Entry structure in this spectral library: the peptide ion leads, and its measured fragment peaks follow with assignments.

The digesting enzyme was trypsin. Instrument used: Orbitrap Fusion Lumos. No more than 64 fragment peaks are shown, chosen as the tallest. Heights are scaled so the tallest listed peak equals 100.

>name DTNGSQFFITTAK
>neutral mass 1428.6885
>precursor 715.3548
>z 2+
#m/z (Th)	Relative	Annotation
129.102	19	y1-H2O
130.086	11	y1-NH3
136.075	12
144.065	26
147.113	25	y1
157.134	14
171.076	8
172.072	13	int. NG
185.128	11
189.087	51	a2
198.087	7	int. TN-H2O
199.071	26	b2-H2O
215.138	10	int. IT
216.098	11	int. TN
217.082	34	b2
218.150	28	y2
241.090	6
257.089	10
267.150	28	int. FF-CO
279.135	11
295.144	19	int. FF
300.156	6
313.116	14	b3-H2O
319.198	43	y3
325.115	9
331.125	7	b3
352.127	7
366.170	6
370.137	12	b4-H2O
388.148	14	b4
412.147	7
420.246	94	y4
440.141	7
457.172	10	b5-H2O
458.158	6
469.263	9	y8-H2O++
475.178	7	b5
533.249	6
533.331	45	y5
585.230	6	b6-H2O
680.399	66	y6
827.468	100	y7
903.436	9
937.505	6
938.499	29	y8-NH3
955.526	48	y8
976.476	6
999.506	9
1000.504	11
1014.476	6
1031.495	7
1042.558	46	y9
1062.489	8
1063.503	12
1099.580	62	y10
1109.557	9
1133.517	6
1134.540	20
1178.581	6
1179.578	7
1196.594	10	y11-NH3
1213.623	27	y11
1244.570	14
1325.649	6
Assignment confidence: confident, 99%